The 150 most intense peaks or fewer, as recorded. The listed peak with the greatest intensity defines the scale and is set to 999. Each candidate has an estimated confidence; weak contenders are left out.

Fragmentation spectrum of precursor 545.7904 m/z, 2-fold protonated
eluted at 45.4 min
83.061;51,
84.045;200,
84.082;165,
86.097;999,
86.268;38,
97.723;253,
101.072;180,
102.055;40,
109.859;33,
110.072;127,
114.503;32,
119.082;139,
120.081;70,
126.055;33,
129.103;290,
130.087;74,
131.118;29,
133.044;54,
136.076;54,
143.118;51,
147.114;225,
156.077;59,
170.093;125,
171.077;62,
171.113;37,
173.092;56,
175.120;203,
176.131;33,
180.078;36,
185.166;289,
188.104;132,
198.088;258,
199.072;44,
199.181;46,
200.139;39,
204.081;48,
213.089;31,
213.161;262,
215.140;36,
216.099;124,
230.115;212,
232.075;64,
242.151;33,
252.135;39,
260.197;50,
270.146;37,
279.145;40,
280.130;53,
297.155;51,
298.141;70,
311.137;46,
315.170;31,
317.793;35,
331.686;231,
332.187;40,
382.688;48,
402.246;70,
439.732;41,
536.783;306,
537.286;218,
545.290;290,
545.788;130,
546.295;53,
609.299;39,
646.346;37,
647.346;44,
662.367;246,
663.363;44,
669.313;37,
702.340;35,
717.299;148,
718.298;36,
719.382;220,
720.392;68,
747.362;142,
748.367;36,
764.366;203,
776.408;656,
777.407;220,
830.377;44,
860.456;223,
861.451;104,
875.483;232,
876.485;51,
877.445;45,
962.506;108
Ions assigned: 175.12 [y(1)], 402.25 [y(3)], 662.37 [y(5)], 331.69 [y(5)++], 719.38 [y(6)], 776.41 [y(7)], 875.48 [y(8)], 962.51 [y(9)], 216.10 [b(2)], 315.17 [b(3)], 198.09 [b(2)-H2O], 199.07 [b(2)-NH3], 297.16 [b(3)-H2O], 298.14 [b(3)-NH3], 101.07 [a(1)], 188.10 [a(2)], 536.78 [precursor-H2O++], 545.79 [precursor++], 84.05 [imm(Q-NH3)], 86.10 [imm(L/I)], 136.08 [imm(Y)], 332.19 [y(5)++ 13C], 537.29 [precursor-H2O++ 13C], 546.30 [precursor++ 13C], 720.39 [y(6) 13C], 777.41 [y(7) 13C], 876.49 [y(8) 13C]
Best match: QSVGGPYNIR
How sure: 0.99
Other possibilities: n/a
Chemical formula: C47H75N15O15 | Theoretical neutral mass: 1089.5567 Da | Mass error: +8.7 ppm | Matched intensity: 51% | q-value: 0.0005 | Protein match: protein disulfide-isomerase (NEMVEDRAFT_v1g117546, A7SGL1) | Species: Nematostella vectensis | Cleavage: one end was not made by the enzyme

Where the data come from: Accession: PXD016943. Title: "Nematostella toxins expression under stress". The sample material stems from Nematostella vectensis. Conditions of this sample: material: whole polyps (3 females pooled); strain: North Carolina population; treatment: control (20 °C, normal conditions). Proteins were subjected to digestion with trypsin. The mass spectrometer used was Q Exactive, with HCD as the fragmentation method.